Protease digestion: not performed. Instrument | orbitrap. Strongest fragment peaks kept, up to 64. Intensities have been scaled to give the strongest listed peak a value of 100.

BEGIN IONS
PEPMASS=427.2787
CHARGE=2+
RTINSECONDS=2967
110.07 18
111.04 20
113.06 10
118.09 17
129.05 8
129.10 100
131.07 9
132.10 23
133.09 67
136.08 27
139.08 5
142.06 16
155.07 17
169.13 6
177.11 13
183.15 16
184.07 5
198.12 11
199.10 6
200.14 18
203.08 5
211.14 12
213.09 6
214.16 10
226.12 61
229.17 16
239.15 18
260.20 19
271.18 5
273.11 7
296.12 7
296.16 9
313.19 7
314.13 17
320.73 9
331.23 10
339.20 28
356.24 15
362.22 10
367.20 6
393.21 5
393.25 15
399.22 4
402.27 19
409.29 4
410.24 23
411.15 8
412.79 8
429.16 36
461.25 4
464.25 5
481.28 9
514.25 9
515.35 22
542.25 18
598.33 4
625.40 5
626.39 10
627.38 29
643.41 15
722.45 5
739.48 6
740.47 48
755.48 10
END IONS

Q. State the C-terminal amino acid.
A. Leucine or isoleucine, L/I.

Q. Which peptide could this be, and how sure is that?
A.
  LPQIAAKI | very high, 99%

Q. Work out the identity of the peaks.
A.
m/z 132.10: y1+
m/z 260.20: y2+
m/z 331.23: y3+
m/z 402.27: y4+
m/z 515.35: y5+
m/z 643.41: y6+
m/z 740.47: y7+
m/z 211.14: b2+
m/z 339.20: b3+
m/z 722.45: b7+
m/z 626.39: y6-NH3+
m/z 362.22: y7-NH3++
m/z 183.15: a2+
m/z 271.18: internal-AAK
m/z 313.19: internal-QIA
m/z 410.24: internal-PQIA
m/z 481.28: internal-PQIAA

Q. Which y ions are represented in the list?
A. y1, y2, y3, y4, y5, y6 and y7.

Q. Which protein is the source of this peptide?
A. Flotillin-2 (FLOT2, Q14254), residues 364 to 371.

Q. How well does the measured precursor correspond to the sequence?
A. Calculation gives m/z 427.2789, hence an error of -0.5 ppm.

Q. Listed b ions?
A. b2, b3 and b7.